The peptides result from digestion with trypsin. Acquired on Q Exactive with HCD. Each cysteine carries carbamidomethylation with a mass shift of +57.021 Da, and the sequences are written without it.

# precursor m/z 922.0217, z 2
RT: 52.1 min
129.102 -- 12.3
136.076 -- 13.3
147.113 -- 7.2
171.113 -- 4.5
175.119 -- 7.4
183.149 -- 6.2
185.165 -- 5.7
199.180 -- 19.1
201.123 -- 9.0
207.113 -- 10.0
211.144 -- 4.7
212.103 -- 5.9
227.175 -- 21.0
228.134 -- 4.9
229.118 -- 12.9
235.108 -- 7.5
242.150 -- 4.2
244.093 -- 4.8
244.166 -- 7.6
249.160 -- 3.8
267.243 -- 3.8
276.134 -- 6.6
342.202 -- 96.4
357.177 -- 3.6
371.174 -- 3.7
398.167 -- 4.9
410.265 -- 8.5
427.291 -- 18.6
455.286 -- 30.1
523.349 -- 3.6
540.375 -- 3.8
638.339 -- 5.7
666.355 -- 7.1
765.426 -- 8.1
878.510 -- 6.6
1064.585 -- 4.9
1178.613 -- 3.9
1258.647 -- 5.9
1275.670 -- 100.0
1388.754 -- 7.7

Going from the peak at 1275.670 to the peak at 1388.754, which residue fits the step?
The spacing comes out at 113.084. That corresponds to leucine or isoleucine (L/I), residue mass 113.084.

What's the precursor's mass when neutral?
1842.029 Da, found by subtracting 1.00728 from the m/z and multiplying the difference by 2.

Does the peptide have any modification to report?
No, there is none to report.

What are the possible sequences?
ILDLLPNGEIVTQVYR
Estimated confidence: 0.99

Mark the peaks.
1275.670 is y11, 342.202 is b3, 455.286 is b4, 227.175 is b2, 199.180 is a2, 427.291 is a4, 136.076 is imm(Y), 229.118 is int LD, 201.123 is int VT, 765.426 is y6, 1388.754 is y12, 175.119 is y1, 666.355 is y5, 878.510 is y7, 183.149 is int LP-CO, 1258.647 is y11-NH3, 212.103 is int PN, 638.339 is y11++, 228.134 is int QV, 398.167 is int PNGE, 211.144 is int LP, 1178.613 is y10

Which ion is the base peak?
That's y11 at m/z 1275.670, in other words the last 11 residues (PNGEIVTQVYR), charge 1+.

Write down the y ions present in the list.
y1, y5, y6, y7, y10, y11 and y12.

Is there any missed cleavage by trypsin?
Zero.